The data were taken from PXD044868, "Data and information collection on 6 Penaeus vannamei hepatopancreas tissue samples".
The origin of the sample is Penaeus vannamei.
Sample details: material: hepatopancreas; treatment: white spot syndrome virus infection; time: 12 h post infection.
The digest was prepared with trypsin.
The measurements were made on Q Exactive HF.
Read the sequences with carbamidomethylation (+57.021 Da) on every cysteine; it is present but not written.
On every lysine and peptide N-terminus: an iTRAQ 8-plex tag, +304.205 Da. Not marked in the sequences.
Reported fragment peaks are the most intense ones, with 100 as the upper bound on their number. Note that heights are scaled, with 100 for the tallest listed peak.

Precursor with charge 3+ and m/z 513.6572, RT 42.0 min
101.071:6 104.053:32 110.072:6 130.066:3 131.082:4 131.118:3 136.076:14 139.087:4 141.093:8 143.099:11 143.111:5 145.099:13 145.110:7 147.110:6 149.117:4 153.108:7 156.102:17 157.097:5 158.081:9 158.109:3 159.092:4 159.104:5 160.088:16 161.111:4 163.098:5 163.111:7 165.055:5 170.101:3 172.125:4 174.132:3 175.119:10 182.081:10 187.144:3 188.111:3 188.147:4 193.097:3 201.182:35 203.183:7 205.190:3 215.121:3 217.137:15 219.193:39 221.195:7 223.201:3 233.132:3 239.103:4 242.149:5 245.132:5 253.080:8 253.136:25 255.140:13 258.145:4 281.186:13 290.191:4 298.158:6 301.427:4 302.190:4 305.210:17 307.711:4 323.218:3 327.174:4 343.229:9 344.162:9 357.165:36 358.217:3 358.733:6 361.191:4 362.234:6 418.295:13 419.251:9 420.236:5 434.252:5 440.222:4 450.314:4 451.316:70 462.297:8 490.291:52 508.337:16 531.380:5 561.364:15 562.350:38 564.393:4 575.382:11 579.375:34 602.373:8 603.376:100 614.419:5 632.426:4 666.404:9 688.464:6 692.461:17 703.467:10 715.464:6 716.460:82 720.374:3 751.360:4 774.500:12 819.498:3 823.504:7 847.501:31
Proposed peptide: GGALLMIQK
Conf.: 99%
Not ruled out: n/a
PTMs: only the fixed ones | Calculated monoisotopic mass: 1537.9475 Da | Precursor mass error: +1.4 ppm | Matched intensity: 49% | Backbone bonds with an ion: 8 of 8 | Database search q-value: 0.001 | Protein match: Poly [ADP-ribose] polymerase (C7M84_011317, A0A3R7NYK6) | Residues: 417-425 | Protein's organism: Penaeus vannamei | Order not shown by the fragments: none
What each peak is: Imm-Q = 101.07; Imm-M = 104.05; int LM-CO = 217.14; int IQ = 242.15; int LM = 245.13; y2++ = 290.19; tag ion = 305.21; int LLM = 358.22; b1 = 362.23; b2 = 419.25; y1 = 451.32; a3 = 462.30; b3 = 490.29; y2-H2O = 561.36; y2-NH3 = 562.35; a4 = 575.38; y2 = 579.38; b4 = 603.38; a5 = 688.46; y3 = 692.46; b5 = 716.46; y4 = 823.50; b6 = 847.50